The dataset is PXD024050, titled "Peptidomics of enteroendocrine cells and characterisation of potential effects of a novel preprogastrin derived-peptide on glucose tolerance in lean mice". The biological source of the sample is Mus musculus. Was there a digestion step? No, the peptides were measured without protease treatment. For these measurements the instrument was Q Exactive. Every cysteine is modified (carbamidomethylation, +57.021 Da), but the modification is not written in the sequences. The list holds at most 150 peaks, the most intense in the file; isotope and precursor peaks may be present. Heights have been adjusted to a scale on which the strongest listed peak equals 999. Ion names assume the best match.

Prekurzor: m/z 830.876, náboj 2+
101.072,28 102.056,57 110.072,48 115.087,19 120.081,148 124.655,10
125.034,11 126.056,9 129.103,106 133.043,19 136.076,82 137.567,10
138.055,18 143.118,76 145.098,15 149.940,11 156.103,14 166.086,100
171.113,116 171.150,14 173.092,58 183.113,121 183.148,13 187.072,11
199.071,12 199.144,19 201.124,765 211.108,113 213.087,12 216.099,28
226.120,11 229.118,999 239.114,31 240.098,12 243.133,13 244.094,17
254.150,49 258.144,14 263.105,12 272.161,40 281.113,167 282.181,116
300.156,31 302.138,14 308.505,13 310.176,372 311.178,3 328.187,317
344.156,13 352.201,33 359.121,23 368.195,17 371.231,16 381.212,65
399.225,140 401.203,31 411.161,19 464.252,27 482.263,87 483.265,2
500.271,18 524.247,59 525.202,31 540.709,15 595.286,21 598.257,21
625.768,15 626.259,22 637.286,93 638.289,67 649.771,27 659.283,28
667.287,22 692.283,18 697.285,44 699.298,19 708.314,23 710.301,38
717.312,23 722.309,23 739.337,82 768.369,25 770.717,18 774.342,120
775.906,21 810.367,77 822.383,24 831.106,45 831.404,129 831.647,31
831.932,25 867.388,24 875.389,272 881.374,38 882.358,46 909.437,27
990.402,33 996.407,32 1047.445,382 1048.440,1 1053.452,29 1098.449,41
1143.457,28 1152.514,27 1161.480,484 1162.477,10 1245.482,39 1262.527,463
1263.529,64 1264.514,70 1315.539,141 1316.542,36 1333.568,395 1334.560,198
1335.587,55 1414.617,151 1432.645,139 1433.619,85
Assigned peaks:
- 102.056: a1
- 110.072: immonium H
- 120.081: immonium F
- 143.118: internal VA-CO
- 145.098: internal AT-CO
- 166.086: y1
- 171.113: internal VA
- 171.150: internal VV-CO
- 173.092: internal AT
- 187.072: internal GE
- 199.144: internal VV
- 201.124: a2
- 211.108: b2-H2O
- 216.099: internal TN
- 229.118: b2
- 239.114: internal TH
- 244.094: internal GGE
- 254.150: internal VAT-H2O
- 263.105: y2-H2O
- 272.161: internal VAT
- 281.113: y2
- 310.176: b3-H2O
- 311.178: b3-H2O isotope
- 328.187: b3
- 344.156: internal ATNG
- 352.201: internal THL
- 359.121: internal GGED
- 371.231: a4
- 381.212: b4-H2O
- 399.225: b4
- 411.161: internal GDTH
- 482.263: b5-H2O
- 483.265: b5-H2O isotope
- 500.271: b5
- 637.286: y6
- 638.289: y6 isotope
- 667.287: y13++
- 708.314: y14-NH3++
- 739.337: b15-H2O++
- 774.342: y7
- 875.389: y8
- 1047.445: y10
- 1048.440: y10 isotope
- 1161.480: y11
- 1162.477: y11 isotope
- 1262.527: y12
- 1263.529: y12 isotope
- 1333.568: y13
- 1334.560: y13 isotope
- 1414.617: y14-H2O
- 1432.645: y14
Top hit: EVVATNGDTHLGGEDF
Match probability: 99%
Close rivals: none in contention
Theoretical neutral mass: 1659.7376 Da
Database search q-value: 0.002
Neutral mass: 1659.737 Da
Order taken from the database: E1-V2, G7-D8, L11-E14